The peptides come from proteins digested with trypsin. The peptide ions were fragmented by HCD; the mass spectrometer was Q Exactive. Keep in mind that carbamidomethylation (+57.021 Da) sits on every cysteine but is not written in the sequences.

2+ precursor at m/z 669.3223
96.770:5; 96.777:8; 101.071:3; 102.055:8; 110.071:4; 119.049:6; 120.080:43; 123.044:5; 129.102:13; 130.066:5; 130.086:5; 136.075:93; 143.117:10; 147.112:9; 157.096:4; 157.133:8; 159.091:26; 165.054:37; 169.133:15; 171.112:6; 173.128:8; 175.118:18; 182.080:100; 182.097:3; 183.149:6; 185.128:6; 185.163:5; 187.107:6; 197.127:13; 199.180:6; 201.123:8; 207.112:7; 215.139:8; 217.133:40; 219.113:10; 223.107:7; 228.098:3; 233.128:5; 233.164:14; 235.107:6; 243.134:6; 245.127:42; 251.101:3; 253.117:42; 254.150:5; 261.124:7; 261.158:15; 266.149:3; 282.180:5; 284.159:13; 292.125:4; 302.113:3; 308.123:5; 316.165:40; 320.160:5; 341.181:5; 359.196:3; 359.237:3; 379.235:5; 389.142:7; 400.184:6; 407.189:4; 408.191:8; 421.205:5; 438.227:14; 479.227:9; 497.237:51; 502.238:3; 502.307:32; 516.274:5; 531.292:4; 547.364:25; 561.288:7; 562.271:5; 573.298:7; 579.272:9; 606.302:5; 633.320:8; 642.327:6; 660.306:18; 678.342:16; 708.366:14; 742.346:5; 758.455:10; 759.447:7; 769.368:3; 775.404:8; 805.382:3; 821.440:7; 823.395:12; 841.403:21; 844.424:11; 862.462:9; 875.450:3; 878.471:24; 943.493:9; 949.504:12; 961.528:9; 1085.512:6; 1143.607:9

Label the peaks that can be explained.
ion	m/z
y1 +Y	182.08
y2 +A	253.12
y3 +F	400.18
y4 +P	497.24
y7 +LAY	844.42
b2 +VG	157.10
b3 +Y	320.16
b4 +S	407.19
b7 +SLA	678.34
b8 +Y	841.40
y2-H2O	235.11
y4-H2O	479.23
b8-H2O	823.40
a2	129.10
GYS internal	308.12
PFA internal	316.17
YPF internal	408.19
imm(F)	120.08
imm(Y)	136.08

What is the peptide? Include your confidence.
VGYSSLAYPFAY
Conf.: confident, 99%

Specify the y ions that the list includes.
y1, y2, y3, y4 and y7.

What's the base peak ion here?
m/z 182.080, ion y1, the last residue (Y), charge 1+.

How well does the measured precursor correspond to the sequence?
The theoretical m/z is 669.3243, which gives an error of -2.9 ppm.

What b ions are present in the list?
b2, b3, b4, b7 and b8.